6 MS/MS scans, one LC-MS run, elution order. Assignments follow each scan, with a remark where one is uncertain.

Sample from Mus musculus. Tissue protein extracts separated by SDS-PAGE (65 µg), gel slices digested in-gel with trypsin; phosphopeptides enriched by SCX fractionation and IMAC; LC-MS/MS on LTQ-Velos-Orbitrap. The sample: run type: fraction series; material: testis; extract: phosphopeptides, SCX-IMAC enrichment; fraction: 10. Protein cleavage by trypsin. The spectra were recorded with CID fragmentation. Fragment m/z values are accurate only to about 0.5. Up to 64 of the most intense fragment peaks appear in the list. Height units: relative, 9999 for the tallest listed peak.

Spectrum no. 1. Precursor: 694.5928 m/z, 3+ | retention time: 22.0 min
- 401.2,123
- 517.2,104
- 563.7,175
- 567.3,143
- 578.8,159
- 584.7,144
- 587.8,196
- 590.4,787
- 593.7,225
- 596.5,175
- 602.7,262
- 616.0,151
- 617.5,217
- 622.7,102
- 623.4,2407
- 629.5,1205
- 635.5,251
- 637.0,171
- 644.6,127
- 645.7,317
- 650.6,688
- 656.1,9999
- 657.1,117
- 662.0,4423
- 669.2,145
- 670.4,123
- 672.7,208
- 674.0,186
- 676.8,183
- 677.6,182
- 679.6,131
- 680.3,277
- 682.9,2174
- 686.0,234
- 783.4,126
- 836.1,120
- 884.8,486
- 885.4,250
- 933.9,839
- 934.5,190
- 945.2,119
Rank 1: no peptide assigned

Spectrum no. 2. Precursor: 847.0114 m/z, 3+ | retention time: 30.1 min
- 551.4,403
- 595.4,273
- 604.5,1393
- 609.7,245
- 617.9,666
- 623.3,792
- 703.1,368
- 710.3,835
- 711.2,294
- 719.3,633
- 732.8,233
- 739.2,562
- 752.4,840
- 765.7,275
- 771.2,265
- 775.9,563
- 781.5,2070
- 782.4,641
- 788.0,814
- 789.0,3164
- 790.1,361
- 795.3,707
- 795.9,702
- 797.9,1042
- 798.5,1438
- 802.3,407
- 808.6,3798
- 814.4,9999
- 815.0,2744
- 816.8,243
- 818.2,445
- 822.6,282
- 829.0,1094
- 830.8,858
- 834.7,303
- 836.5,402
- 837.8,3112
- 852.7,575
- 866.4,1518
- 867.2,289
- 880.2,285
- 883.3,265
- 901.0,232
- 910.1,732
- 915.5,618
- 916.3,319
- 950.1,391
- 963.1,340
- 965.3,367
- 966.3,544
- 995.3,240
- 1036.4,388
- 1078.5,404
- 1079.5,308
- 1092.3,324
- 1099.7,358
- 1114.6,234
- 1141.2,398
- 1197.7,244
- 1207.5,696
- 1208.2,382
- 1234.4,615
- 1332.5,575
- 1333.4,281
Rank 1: KSS[Phospho]PKEEVAS[Phospho]EPEEAASPTT[Phospho]PK - 50%; alternatively KS[Phospho]SPKEEVAS[Phospho]EPEEAASPTT[Phospho]PK - 15%; alternatively KSS[Phospho]PKEEVAS[Phospho]EPEEAAS[Phospho]PTTPK - 10%; alternatively KSS[Phospho]PKEEVAS[Phospho]EPEEAASPT[Phospho]TPK - 10%; alternatively something unlisted - 15%
The doubt is over which residue is modified.
Fragment ions under the best match: y11++ at 604.5 | b11-H3PO4++ at 617.9 | y5 at 623.3 | y6 at 710.3 | y6 isotope at 711.2 | b6-H2O at 719.3 | y13++ at 752.4 | y7 at 781.5 | y7 isotope at 782.4 | y14++ at 788.0 | b14-H3PO4++ at 795.3 | b21+++ or y21-H2O+++ at 798.5 | parent-H3PO4+++ at 814.4 | b15-H3PO4++ at 830.8 | y15++ at 837.8 | b7 at 866.4 | b17-H3PO4++ at 910.1 | b9 at 1036.4 | y11 at 1207.5 | b11 at 1332.5 | b11 isotope at 1333.4

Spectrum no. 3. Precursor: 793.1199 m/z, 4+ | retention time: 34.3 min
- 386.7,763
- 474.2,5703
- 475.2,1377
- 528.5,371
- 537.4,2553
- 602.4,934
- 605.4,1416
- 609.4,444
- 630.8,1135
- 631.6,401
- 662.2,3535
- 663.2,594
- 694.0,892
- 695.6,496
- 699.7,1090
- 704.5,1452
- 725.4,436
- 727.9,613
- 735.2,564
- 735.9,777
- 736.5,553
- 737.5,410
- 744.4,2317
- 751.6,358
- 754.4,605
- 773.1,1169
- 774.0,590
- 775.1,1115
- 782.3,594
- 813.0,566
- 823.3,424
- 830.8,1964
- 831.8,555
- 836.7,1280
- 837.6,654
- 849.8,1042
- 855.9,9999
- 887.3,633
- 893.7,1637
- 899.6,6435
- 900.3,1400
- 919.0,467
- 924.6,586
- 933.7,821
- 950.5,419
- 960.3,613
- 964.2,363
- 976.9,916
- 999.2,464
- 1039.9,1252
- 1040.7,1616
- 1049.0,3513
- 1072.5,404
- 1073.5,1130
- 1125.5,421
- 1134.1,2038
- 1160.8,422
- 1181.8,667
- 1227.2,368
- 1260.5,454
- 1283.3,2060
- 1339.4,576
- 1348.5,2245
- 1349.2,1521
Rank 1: GGAGP[Oxidation]PGPEGGKGPAGPP[Oxidation]GPP[Oxidation]GASGSP[Oxidation]GLQGMP[Oxidation]GER - 15%; alternatively GGAGPP[Oxidation]GPEGGKGPAGP[Oxidation]PGPP[Oxidation]GASGSP[Oxidation]GLQGMP[Oxidation]GER - 15%; alternatively something unlisted - 70%
The doubt is over which residue is modified.
Fragment ions under the best match: y4 at 474.2 | y4 isotope at 475.2 | y10++ at 537.4 | b15++ at 602.4 | y5 at 605.4 | y12++ at 609.4 | b16++ at 630.8 | y6 at 662.2 | y6 isotope at 663.2 | b18++ at 735.9 | b23++ at 933.7 | b24++ or y32+++ at 976.9 | b26-H2O++ at 1039.9 | b26++ at 1049.0 | y10 at 1073.5 | b28++ at 1134.1 | b16 at 1260.5 | b31++ at 1283.3 | b32++ at 1348.5

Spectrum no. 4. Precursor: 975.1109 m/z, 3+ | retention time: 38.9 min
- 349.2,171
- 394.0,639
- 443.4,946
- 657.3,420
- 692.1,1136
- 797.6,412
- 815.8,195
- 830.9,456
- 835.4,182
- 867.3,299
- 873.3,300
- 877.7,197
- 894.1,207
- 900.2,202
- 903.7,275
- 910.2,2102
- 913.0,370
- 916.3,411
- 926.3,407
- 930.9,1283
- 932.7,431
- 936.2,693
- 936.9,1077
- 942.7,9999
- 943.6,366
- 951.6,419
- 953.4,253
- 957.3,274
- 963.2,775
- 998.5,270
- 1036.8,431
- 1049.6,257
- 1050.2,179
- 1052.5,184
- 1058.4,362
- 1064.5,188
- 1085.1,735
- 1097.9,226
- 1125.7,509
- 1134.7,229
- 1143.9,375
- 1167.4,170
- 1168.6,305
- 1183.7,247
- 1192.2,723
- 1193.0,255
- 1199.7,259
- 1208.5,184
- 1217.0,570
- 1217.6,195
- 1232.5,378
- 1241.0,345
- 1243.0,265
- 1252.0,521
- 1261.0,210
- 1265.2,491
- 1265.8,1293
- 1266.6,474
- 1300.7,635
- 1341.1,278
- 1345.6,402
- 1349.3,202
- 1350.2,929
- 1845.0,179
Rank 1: KPPAPPS[Phospho]PVQSQS[Phospho]PSTNWS[Phospho]PAVPAKK - 35%; alternatively KPPAPPS[Phospho]PVQS[Phospho]QS[Phospho]PSTNWSPAVPAKK - 25%; alternatively KPPAPPS[Phospho]PVQSQS[Phospho]PS[Phospho]TNWSPAVPAKK - 10%; alternatively KPPAPPS[Phospho]PVQSQSPS[Phospho]TNWS[Phospho]PAVPAKK - 10%; alternatively something unlisted - 20%
The doubt is over which residue is modified.
Fragment ions under the best match: y4 at 443.4 | b7-H3PO4 at 657.3 | b17++ at 930.9 | parent-H3PO4+++ at 942.7 | b9 at 951.6 | b19-H3PO4++ at 1058.4 | y19++ at 1085.1 | b22-H3PO4++ at 1192.2 | y22++ at 1265.8 | y24-H3PO4++ at 1300.7 | y25-H3PO4++ at 1349.3 | y16 at 1845.0

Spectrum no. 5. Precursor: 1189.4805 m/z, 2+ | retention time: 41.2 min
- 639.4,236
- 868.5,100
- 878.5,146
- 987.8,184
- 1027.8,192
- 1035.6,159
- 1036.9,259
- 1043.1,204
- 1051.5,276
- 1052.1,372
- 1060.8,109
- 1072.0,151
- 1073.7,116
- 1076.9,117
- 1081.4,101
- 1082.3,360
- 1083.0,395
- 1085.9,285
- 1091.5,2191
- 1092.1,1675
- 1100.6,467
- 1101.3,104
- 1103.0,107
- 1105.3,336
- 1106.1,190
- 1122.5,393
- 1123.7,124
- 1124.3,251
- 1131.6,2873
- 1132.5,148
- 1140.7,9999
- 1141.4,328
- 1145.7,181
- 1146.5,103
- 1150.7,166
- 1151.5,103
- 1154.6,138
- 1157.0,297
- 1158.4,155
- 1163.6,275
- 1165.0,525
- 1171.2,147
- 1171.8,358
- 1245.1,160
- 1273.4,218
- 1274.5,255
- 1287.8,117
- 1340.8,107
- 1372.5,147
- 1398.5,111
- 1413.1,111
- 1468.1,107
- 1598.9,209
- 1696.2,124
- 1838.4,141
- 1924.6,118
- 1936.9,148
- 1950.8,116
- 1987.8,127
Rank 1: HAFSPVAS[Phospho]VES[Phospho]AS[Phospho]GETLHSPK - 20%; alternatively HAFSPVAS[Phospho]VES[Phospho]ASGETLHS[Phospho]PK - 20%; alternatively HAFS[Phospho]PVASVES[Phospho]AS[Phospho]GETLHSPK - 20%; alternatively HAFS[Phospho]PVASVES[Phospho]ASGETLHS[Phospho]PK - 20%; alternatively something unlisted - 20%
The doubt is over which residue is modified.
Fragment ions under the best match: b6 at 639.4 | b9-H3PO4 at 878.5 | y19++ at 1085.9 | b10 at 1105.3 | b10 isotope at 1106.1 | parent-H3PO4++ at 1140.7 | y11 at 1273.4

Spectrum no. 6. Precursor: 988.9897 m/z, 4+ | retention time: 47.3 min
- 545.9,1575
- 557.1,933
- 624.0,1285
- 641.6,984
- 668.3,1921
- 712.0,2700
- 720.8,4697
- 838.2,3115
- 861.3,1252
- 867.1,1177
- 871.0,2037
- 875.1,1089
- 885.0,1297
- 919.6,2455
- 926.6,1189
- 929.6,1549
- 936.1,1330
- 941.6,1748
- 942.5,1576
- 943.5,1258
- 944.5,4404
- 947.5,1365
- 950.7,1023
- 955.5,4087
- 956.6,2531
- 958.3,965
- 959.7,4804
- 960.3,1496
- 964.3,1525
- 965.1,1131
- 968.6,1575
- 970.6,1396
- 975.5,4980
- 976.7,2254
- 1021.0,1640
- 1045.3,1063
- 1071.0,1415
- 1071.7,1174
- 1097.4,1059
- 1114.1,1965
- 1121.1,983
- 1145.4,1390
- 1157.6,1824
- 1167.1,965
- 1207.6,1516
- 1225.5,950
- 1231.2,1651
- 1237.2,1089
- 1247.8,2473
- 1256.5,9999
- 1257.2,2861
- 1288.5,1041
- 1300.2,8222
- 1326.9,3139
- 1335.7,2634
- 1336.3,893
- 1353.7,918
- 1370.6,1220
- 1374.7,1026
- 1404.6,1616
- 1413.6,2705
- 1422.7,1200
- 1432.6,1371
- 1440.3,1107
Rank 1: NQENVSHLSVSSASPTSSVASAAGSVTSSSLQKS[Phospho]PTLLR isolated at M+1 - 45%; alternatively NQENVSHLSVSSASPTSSVASAAGSVTSS[Phospho]SLQKSPTLLR isolated at M+1 - 10%; alternatively NQENVSHLSVSSASPTSSVASAAGSVTS[Phospho]SSLQKSPTLLR isolated at M+1 - 10%; alternatively NQENVSHLSVSSASPTSSVASAAGSVTSSS[Phospho]LQKSPTLLR isolated at M+1 - 10%; alternatively something unlisted - 25%
The doubt is over which residue is modified.
Fragment ions under the best match: b14++ at 720.8 | y25+++ at 838.2 | y16++ at 871.0 | parent-H3PO4++++ at 964.3 | y20++ at 1021.0 | b22++ or y21++ at 1071.0 | y22++ at 1114.1 | y23++ at 1157.6 | y25++ at 1256.5 | y26++ at 1300.2 | y27-H2O++ at 1326.9 | y27++ or b13-H2O at 1335.7 | b13 at 1353.7 | y29++ or b14-H2O at 1422.7